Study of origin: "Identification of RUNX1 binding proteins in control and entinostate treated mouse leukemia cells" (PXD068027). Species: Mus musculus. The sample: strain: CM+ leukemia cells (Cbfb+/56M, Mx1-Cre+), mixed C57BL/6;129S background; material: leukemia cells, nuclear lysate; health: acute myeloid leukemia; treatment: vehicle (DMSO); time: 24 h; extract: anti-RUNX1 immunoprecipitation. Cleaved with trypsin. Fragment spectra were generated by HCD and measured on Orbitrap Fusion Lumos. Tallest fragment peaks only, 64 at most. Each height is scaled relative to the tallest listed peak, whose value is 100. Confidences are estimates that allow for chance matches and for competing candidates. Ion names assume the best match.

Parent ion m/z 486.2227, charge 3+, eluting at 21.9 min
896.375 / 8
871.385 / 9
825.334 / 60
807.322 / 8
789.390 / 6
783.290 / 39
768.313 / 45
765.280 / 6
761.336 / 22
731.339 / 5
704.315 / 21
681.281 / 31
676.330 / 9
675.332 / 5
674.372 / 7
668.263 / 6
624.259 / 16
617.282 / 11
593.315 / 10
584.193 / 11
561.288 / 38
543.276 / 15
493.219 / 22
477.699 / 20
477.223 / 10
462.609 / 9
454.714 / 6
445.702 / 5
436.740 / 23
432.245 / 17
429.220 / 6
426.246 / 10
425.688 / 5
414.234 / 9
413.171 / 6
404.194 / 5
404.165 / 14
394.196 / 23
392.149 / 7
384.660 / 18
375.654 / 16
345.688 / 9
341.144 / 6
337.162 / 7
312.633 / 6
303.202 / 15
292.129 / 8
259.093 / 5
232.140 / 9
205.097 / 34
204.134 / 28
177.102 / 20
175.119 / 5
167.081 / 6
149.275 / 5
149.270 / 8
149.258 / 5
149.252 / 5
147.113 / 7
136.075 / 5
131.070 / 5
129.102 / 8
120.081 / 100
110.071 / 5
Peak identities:
147.113 → y1
204.134 → y2
303.202 → y3
432.245 → y4
561.288 → y5
674.372 → y6
337.162 → b3
668.263 → b6
783.290 → b7
392.149 → b7^2+
896.375 → b8
129.102 → y1-H2O
414.234 → y4-H2O
543.276 → y5-H2O
765.280 → b7-H2O
110.071 → imm(H)
Assignment: AQHSEDDLEEVGK
How sure: firm, 99%
Also possible: -
Chemical formula: C59H93N17O26
Error: -1.0 ppm
Source protein: HEAT repeat-containing protein 1 (Heatr1, G3X9B1)
Protein positions: 1878-1890
Taxon: Mus musculus
Residues the ladder does not order: A1-H3, S4-D6
Further peaks fit a co-eluting peptide: FGSGMNM[+15.9949]GR (2+, m/z 486.70): y1 175.119, b2 205.097, y2 232.140, b3 292.129, y4 493.219, y5 624.259, y6 681.281, y7 768.313, y8 825.334